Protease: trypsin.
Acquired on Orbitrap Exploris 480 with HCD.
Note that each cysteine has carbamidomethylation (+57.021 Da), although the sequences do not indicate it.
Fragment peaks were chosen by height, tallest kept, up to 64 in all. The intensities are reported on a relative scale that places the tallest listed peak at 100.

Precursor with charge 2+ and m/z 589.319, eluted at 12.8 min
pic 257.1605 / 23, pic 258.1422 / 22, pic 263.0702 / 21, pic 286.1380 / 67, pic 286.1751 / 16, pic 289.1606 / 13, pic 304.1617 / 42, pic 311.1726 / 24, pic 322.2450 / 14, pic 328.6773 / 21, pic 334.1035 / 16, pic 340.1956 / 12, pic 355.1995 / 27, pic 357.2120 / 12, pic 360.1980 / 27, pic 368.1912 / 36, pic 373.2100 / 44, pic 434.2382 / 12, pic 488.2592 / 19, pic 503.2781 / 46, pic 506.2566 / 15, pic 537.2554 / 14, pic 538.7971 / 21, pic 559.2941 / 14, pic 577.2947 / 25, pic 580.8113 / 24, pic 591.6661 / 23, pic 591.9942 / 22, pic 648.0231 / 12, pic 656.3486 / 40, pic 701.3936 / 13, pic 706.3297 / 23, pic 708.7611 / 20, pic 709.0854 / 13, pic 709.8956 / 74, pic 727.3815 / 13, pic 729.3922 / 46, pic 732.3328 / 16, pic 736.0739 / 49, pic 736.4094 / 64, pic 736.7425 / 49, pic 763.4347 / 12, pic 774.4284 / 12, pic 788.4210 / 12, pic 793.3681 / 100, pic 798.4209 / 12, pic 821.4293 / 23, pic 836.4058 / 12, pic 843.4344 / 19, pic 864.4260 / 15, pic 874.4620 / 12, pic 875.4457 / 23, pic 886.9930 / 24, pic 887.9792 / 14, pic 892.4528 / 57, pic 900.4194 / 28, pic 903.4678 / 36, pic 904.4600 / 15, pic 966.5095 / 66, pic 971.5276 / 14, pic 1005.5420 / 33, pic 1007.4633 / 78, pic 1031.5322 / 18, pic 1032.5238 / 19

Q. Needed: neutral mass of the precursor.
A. 1176.623 Da. Working: subtract the proton mass 1.00728 from the m/z, then multiply by 2.

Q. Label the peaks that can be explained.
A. 257.1605 = y2-H2O, 258.1422 = y2-NH3, 286.1751 = b3, 357.2120 = b4, 503.2781 = y8++, 538.7971 = y9++, 580.8113 = precursor-NH3++, 774.4284 = b7, 821.4293 = y6, 874.4620 = y7-H2O, 875.4457 = y7-NH3, 892.4528 = y7, 903.4678 = b8, 1005.5420 = y8, 1031.5322 = b9

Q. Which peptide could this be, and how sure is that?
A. TALANRFEQK - firm

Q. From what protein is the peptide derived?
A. Cyclic nucleotide-binding domain protein (MXAN_6248, Q1CYZ6), residues 105 to 114.

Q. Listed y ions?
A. y6, y7, y8 and y9.